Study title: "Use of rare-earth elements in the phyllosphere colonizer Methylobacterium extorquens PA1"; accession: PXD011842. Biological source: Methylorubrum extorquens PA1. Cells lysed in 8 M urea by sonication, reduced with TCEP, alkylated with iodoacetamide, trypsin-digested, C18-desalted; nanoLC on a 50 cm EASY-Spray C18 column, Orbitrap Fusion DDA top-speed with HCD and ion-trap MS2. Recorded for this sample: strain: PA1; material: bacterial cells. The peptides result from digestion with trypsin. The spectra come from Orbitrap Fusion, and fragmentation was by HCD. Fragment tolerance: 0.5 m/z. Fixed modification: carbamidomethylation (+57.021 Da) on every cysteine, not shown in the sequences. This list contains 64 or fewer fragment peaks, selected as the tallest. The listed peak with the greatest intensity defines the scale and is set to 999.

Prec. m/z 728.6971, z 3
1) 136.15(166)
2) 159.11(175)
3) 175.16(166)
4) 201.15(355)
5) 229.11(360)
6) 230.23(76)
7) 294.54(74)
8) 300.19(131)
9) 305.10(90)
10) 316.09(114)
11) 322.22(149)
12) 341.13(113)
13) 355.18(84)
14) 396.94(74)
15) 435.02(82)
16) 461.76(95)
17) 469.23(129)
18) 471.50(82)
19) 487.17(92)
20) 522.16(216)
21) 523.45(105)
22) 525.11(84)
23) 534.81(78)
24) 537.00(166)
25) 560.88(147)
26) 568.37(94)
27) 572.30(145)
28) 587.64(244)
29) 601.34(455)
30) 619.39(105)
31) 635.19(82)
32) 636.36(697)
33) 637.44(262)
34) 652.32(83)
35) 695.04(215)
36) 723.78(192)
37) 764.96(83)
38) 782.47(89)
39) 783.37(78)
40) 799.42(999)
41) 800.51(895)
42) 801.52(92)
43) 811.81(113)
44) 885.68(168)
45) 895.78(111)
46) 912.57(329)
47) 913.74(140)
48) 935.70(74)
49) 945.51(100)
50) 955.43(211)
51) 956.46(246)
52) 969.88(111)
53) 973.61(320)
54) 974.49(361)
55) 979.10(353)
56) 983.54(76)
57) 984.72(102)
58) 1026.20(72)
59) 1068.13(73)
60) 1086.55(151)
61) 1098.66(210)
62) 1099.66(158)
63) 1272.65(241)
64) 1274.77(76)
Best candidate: EVWERDSAIDALYNSLFR
ID confidence: very high
Molecular formula: C98H146N26O31
Precursor error: +2.2 ppm
Cleavages seen: 10 of 17
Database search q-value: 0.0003
Measured neutral mass: 2183.069 Da
Peak labels: 136.15 is Imm-Y; 159.11 is Imm-W; 175.16 is y_1; 201.15 is a_2; 229.11 is b_2; 322.22 is y_2; 487.17 is b_8^2; 534.81 is b_9-H2O^2; 601.34 is b_10^2; 619.39 is y_5-NH3; 636.36 is y_5; 637.44 is y_5 13C; 782.47 is y_6-NH3; 799.42 is y_6; 885.68 is y_15^2; 912.57 is y_7; 913.74 is y_7 13C; 945.51 is a_8; 955.43 is b_8-H2O; 956.46 is b_8-NH3; 973.61 is b_8; 983.54 is y_8; 1086.55 is b_9; 1098.66 is y_9; 1099.66 is y_9 13C; 1272.65 is b_11